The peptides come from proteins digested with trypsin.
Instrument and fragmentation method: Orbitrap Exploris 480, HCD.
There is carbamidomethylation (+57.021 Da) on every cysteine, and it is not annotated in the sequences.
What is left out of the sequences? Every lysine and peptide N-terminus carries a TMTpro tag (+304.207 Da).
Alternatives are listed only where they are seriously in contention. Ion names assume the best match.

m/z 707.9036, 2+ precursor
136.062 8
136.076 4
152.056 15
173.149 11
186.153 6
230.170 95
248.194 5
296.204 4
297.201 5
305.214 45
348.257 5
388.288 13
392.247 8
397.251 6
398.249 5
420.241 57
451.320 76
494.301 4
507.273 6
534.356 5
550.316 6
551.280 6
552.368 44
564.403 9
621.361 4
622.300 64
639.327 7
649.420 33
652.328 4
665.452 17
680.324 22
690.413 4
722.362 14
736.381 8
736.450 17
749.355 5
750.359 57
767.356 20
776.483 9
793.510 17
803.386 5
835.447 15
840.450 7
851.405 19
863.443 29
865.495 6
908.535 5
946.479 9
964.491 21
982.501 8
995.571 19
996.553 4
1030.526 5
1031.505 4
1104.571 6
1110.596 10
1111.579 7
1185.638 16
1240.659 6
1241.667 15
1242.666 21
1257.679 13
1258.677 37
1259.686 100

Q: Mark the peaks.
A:
mz,ion
451.320,y1
622.300,b3
420.241,b1
750.359,b4
305.214,cleaved tag
552.368,y2
863.443,b5
964.491,b6
995.571,y6
665.452,y3
793.510,y4
835.447,a5
722.362,a4
776.483,y4-NH3
946.479,b6-H2O
392.247,a1
507.273,b2
534.356,y2-H2O
908.535,y5

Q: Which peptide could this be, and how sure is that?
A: DSDQLTK (firm)
Another precursor seems to contribute: DMESPTK, charge 2, m/z 708.39; its peaks: b2 551.280, y3 649.420, b3 680.324, y4 736.450, b4 767.356, y5 865.495